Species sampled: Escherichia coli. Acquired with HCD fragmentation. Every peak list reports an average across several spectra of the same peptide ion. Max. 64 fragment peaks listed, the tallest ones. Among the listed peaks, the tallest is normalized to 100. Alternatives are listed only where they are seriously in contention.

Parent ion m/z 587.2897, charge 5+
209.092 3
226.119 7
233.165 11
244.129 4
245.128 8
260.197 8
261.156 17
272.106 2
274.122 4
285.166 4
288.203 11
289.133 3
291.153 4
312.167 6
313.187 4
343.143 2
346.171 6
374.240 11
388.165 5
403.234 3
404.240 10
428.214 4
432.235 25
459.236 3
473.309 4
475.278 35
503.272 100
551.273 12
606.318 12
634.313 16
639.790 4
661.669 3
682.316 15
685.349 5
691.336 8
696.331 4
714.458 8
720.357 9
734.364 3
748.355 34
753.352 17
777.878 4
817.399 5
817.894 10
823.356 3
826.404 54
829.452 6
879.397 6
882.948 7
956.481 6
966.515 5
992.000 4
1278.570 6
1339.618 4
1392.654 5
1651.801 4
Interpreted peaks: 261.156 [y2]; 374.240 [y3]; 473.309 [y4]; 829.452 [y7]; 966.515 [y8]; 1339.618 [y11]; 734.364 [y12++]; 777.878 [y13++]; 1651.801 [y14]; 826.404 [y14++]; 551.273 [y14+++]; 882.948 [y15++]; 956.481 [y16++]; 992.000 [y17++]; 661.669 [y17+++]; 685.349 [y18+++]; 285.166 [b3]; 432.235 [b4]; 503.272 [b5]; 634.313 [b6]; 691.336 [b7]; 346.171 [b7++]; 748.355 [b8]; 879.397 [b9]; 244.129 [y2-NH3]; 817.399 [y14-H2O++]; 817.894 [y14-NH3++]; 404.240 [a4]; 475.278 [a5]; 606.318 [a6]; 720.357 [a8]; 274.122 [int MAA]; 313.187 [int PSK]; 403.234 [int AAFI]; 428.214 [int PSKD]
Sequences that fit:
* RGAFAMGGMAAFIPSKDEEHNNQVLNK | 99%
Modified residues: none
Matched intensity: 77%
From protein: Malate synthase A (aceB, P08997)